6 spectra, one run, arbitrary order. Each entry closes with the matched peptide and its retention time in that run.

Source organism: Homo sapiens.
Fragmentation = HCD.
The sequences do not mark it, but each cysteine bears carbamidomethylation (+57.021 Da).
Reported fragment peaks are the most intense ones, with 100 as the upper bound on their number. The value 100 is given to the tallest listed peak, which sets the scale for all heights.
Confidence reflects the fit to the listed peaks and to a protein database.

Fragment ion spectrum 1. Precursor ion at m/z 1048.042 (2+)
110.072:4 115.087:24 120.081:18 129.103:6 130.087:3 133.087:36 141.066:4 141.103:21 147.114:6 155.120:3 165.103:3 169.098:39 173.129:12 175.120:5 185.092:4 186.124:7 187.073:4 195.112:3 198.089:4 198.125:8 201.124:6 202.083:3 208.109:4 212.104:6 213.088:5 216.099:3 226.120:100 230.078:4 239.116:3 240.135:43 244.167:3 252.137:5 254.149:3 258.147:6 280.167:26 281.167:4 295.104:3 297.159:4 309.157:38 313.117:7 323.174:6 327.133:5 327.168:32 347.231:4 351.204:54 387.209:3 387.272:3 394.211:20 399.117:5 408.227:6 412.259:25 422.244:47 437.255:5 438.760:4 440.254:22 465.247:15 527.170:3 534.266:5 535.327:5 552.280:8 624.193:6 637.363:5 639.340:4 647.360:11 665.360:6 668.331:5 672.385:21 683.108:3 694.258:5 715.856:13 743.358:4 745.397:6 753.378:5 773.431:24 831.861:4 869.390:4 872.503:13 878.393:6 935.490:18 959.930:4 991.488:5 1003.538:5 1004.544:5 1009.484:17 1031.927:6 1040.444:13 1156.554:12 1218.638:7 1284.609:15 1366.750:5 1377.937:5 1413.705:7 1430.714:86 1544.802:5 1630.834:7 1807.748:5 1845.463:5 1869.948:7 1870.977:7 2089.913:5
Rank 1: PQPAASLPDNTMVTHLFQK 99%
Labelled peaks:
b2: 226.120
y12: 1430.714
y3: 422.244
internal-PAA: 240.135
internal-PA: 169.098
internal-PAAS: 327.168
y6: 773.431
internal-PAASL: 440.254
y5: 672.385
internal-PA-CO: 141.103
b4: 394.211
y17++: 935.490
Imm-F: 120.081
b5: 465.247
y12++: 715.856
y7: 872.503
internal-SL-CO: 173.129
b7-H2O: 647.360
a2: 198.125
b6: 552.280
y17: 1869.948
y10: 1218.638
y14: 1630.834
y12-NH3: 1413.705
b7: 665.360
y2-NH3: 258.147
y1-H2O: 129.103
internal-SL: 201.124
y1: 147.114
b3: 323.174
b8-NH3: 745.397
internal-PDN: 327.133
internal-PD: 213.088
a5: 437.255
y8 isotope: 1004.544
y4: 535.327
y8: 1003.538
b10: 991.488
b6-H2O: 534.266
internal-NT-H2O: 198.089
b2-H2O: 208.109
Imm-H: 110.072
internal-QPA: 297.159
internal-DN: 230.078
internal-PD-CO: 185.092
internal-TH: 239.116
internal-NT: 216.099
y1-NH3: 130.087
internal-DN-CO: 202.083
tR = 52.6 min

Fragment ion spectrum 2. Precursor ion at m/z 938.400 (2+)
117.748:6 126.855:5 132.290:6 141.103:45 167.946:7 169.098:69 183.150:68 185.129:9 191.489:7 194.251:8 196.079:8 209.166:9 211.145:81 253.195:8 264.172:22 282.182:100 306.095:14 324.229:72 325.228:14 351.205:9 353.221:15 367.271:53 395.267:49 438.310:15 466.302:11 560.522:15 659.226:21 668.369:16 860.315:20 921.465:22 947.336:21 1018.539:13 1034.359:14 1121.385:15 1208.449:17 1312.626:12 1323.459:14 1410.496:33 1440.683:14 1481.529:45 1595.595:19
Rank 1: APLLASDSSSSGGSHSEDGD 99%
Labelled peaks:
b3: 282.182
internal-PL: 211.145
internal-PLL: 324.229
b2: 169.098
internal-PL-CO: 183.150
a4: 367.271
b4: 395.267
y16: 1481.529
a2: 141.103
y15: 1410.496
b3-H2O: 264.172
y10: 947.336
y6: 659.226
y9: 860.315
y13: 1208.449
b7: 668.369
a5: 438.310
y14: 1323.459
y3: 306.095
y11: 1034.359
b5: 466.302
internal-LA: 185.129
tR = 28.0 min

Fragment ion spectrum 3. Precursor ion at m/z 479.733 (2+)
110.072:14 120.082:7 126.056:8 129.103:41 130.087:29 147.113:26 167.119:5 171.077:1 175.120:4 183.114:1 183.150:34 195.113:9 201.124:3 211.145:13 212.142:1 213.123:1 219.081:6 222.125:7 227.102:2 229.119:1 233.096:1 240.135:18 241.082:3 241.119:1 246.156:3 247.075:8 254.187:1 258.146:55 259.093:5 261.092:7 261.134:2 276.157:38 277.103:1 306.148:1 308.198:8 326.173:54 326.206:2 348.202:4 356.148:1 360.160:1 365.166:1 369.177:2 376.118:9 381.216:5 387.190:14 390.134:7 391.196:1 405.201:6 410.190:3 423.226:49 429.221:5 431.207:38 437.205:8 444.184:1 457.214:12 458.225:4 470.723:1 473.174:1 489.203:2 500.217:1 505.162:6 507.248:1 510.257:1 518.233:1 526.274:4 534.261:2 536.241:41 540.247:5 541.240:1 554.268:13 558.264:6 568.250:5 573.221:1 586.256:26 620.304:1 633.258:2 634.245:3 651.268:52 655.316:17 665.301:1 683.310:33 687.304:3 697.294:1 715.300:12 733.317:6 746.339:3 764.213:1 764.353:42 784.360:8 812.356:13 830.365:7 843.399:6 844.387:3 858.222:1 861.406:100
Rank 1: PPLDMEEK 99%
Labelled peaks:
y7: 861.406
y2-H2O: 258.146
internal-PLD: 326.173
y5: 651.268
b4: 423.226
y6: 764.353
y4: 536.241
y1-H2O: 129.103
y2: 276.157
y7++: 431.207
internal-PL-CO: 183.150
b6: 683.310
y1-NH3: 130.087
y1: 147.113
internal-PLDME: 586.256
a6: 655.316
y3-H2O: 387.190
internal-PL: 211.145
b5: 554.268
b7: 812.356
internal-PLDM: 457.214
internal-PLDMEE: 715.300
b2: 195.113
internal-DME: 376.118
a7: 784.360
b3: 308.198
internal-DM: 247.075
internal-MEE: 390.134
internal-ME: 261.092
y7-H2O: 843.399
y3: 405.201
internal-DM-CO: 219.081
internal-DMEE: 505.162
internal-EE: 259.093
a2: 167.119
a5: 526.274
y5-NH3: 634.245
internal-LD-CO: 201.124
y6-H2O: 746.339
y7-NH3: 844.387
internal-EE-H2O: 241.082
y5-H2O: 633.258
internal-LDME: 489.203
b6-H2O: 665.301
y4-H2O: 518.233
internal-LD: 229.119
internal-ME-CO: 233.096
internal-LDM: 360.160
precursor-H2O++: 470.723
tR = 28.8 min

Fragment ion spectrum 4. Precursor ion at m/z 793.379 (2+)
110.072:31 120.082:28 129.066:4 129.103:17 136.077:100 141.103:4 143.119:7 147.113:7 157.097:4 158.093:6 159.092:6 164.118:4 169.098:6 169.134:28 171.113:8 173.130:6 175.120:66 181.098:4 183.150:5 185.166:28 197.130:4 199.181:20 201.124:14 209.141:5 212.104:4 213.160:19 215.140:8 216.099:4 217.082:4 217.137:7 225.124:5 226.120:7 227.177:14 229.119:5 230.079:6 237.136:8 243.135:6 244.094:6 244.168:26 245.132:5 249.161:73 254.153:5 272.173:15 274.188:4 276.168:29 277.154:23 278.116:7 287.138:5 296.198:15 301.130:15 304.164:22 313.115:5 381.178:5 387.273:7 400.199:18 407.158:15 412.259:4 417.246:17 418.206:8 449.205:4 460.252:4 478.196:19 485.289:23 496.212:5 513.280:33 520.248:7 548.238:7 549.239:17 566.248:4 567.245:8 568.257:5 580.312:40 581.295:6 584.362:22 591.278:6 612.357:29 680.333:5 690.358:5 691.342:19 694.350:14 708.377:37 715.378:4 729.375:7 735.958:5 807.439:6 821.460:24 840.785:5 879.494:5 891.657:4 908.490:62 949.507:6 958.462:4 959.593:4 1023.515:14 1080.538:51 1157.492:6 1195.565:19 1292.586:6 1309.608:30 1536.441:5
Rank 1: LYNDGDSLQYIER 99%
Labelled peaks:
Imm-Y: 136.077
a2: 249.161
y1: 175.120
y7: 908.490
y9: 1080.538
y4: 580.312
y5: 708.377
y11: 1309.608
y6: 821.460
b2: 277.154
y2: 304.164
y10: 1195.565
y5-NH3: 691.342
y3: 417.246
internal-SL: 201.124
y8: 1023.515
internal-IE-CO: 215.140
internal-YN: 278.116
internal-ND: 230.079
internal-IE: 243.135
y11-NH3: 1292.586
y1-NH3: 158.093
internal-SL-CO: 173.130
internal-IE-H2O: 225.124
y2-NH3: 287.138
y5-H2O: 690.358
tR = 48.8 min

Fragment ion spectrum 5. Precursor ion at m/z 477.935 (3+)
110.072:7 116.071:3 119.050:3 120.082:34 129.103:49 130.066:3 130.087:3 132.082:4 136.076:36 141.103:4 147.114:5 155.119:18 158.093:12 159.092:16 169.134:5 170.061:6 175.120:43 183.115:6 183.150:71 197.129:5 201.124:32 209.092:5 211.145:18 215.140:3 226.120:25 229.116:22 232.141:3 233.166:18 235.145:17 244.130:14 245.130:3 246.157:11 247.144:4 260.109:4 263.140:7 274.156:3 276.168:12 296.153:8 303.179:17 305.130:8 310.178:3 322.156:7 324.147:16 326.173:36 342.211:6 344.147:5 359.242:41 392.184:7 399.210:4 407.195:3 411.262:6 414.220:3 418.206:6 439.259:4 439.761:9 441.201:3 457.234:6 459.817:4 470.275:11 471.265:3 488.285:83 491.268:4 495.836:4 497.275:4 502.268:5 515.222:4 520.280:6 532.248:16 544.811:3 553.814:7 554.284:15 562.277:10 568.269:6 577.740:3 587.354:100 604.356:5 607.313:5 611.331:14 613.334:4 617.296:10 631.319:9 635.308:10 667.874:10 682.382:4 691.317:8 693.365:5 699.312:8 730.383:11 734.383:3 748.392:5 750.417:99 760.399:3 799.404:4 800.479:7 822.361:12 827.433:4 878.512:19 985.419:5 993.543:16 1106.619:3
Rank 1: PLDLDKYVEIAR 99%
Labelled peaks:
y5: 587.354
y6: 750.417
y4: 488.285
a2: 183.150
y1: 175.120
y3: 359.242
Imm-Y: 136.076
b3: 326.173
y7: 878.512
b2: 211.145
internal-YV-CO: 235.145
y8: 993.543
b5: 554.284
internal-DK: 244.130
y10++: 611.331
y1-NH3: 158.093
y2: 246.157
y4-H2O: 470.275
y11++: 667.874
y7++: 439.761
internal-YVE: 392.184
y9++: 553.814
internal-YV: 263.140
internal-LDLD: 457.234
y3-NH3: 342.211
internal-LDKY: 520.280
a4: 411.262
internal-DLD: 344.147
y8++: 497.275
b4: 439.259
b6: 682.382
b7-H2O: 827.433
b7-H2O++: 414.220
internal-DKY: 407.195
y9-H2O++: 544.811
y9: 1106.619
tR = 47.8 min

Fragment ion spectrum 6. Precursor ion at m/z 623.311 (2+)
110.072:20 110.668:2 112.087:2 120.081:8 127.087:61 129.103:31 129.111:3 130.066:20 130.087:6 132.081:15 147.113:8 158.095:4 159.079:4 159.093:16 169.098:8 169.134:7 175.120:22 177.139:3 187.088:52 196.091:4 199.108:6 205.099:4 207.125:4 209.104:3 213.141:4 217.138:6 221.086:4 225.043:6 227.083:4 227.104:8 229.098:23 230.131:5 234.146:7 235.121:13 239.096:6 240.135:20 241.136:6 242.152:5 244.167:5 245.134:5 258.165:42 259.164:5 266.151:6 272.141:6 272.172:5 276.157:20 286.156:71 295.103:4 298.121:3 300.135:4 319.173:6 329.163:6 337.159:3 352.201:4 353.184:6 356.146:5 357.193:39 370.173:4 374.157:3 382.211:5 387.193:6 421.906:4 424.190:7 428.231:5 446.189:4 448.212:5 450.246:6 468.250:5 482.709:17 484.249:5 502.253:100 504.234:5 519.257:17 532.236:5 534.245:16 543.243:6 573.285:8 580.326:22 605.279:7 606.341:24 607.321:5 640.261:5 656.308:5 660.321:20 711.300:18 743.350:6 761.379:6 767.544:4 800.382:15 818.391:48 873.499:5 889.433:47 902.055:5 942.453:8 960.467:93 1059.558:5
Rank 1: VWAAGTSAPEEK 99%
Labelled peaks:
y4: 502.253
y10: 960.467
b2: 286.156
y8: 818.391
y9: 889.433
b3: 357.193
y1-H2O: 129.103
y2: 276.157
y6: 660.321
Imm-W: 159.093
y8-H2O: 800.382
y1: 147.113
internal-PE: 227.104
y10-H2O: 942.453
y5: 573.285
internal-AP: 169.098
y1-NH3: 130.087
internal-PE-CO: 199.108
y3-H2O: 387.193
internal-WAA: 329.163
b4: 428.231
internal-PEE: 356.146
internal-GT: 159.079
tR = 29.0 min